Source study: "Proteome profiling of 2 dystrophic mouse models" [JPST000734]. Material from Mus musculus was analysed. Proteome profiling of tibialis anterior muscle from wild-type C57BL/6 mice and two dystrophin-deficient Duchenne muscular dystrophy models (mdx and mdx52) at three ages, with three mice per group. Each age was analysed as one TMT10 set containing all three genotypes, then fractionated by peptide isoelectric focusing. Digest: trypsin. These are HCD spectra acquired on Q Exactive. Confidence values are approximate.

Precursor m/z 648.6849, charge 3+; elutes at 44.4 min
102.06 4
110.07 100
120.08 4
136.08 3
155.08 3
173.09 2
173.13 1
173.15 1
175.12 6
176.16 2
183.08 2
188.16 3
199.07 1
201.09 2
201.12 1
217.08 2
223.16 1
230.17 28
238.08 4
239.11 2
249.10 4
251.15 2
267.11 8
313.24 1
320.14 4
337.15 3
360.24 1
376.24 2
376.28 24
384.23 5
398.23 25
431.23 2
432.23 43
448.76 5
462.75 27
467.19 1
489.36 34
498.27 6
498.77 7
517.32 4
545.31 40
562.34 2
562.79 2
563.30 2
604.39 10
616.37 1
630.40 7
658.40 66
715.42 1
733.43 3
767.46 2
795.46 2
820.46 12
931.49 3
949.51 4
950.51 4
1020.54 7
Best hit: [+229.1629]-SDILHEAESEDLK[+229.1629] [99%]
Molecular formula: C78[13C]8H140N18[15N]2O30; Error: +3.9 ppm; Intensity explained: 90%; Taxon: Mus musculus; Residues the ladder does not order: S1-D2
Peak labels:
102.06 4 imm E
110.07 100 imm H
120.08 4 unknown
136.08 3 unknown
155.08 3 unknown
173.09 2 int EA-CO
173.13 1 unknown
173.15 1 unknown
175.12 6 unknown
176.16 2 unknown
183.08 2 int EA-H2O
188.16 3 unknown
199.07 1 int ES-H2O
201.09 2 int EA
201.12 1 unknown
217.08 2 int ES
223.16 1 int LH-CO
230.17 28 whole tag
238.08 4 unknown
239.11 2 int HE-CO
249.10 4 int HE-H2O
251.15 2 int LH
267.11 8 int HE
313.24 1 unknown
320.14 4 unknown
337.15 3 unknown
360.24 1 unknown
376.24 2 unknown
376.28 24 y1
384.23 5 unknown
398.23 25 b5(2+)
431.23 2 unknown
432.23 43 b2
448.76 5 unknown
462.75 27 b6(2+)
467.19 1 int HEAE
489.36 34 y2
498.27 6 b7(2+)
498.77 7 b7(2+)+i
517.32 4 a3
545.31 40 b3
562.34 2 unknown
562.79 2 b8(2+)
563.30 2 b8(2+)+i
604.39 10 y3
616.37 1 unknown
630.40 7 a4
658.40 66 b4
715.42 1 y4-H2O
733.43 3 y4
767.46 2 a5
795.46 2 b5
820.46 12 y5
931.49 3 y6-H2O
949.51 4 y6
950.51 4 y6+i
1020.54 7 y7